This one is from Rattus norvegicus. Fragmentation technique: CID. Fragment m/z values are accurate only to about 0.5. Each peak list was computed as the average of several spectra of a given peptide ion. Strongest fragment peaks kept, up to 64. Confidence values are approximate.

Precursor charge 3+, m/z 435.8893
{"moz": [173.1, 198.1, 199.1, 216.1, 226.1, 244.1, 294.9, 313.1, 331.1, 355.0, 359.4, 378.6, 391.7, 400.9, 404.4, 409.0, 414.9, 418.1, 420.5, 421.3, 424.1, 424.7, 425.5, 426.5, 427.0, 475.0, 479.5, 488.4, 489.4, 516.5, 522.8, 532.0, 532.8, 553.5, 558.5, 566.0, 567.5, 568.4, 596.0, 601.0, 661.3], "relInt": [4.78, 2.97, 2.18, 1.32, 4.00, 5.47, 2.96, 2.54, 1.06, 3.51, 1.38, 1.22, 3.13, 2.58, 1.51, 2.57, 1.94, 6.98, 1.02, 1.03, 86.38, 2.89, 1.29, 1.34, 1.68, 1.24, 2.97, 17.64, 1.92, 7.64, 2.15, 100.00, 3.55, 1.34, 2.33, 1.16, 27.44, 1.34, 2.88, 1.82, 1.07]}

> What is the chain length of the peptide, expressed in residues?
The peptide is 12 residues long.

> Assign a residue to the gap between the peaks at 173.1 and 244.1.
The gap is 71.0, which matches alanine (A), residue mass 71.0.

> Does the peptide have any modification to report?
No, nothing to report.

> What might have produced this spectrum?
DGASEEEIKLSK
ID confidence: 99%
Alternative assignments: none

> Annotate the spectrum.
173.1 is b2, 226.1 is b3-H2O, 244.1 is b3, 313.1 is b4-H2O, 424.1 is y7++, 488.4 is y8++, 532.0 is y9++, 567.5 is y10++, 596.0 is y11++

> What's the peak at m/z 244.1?
That's b3 at m/z 244.1, in other words the first 3 residues (DGA), charge 1+.

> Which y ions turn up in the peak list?
y7, y8, y9, y10 and y11.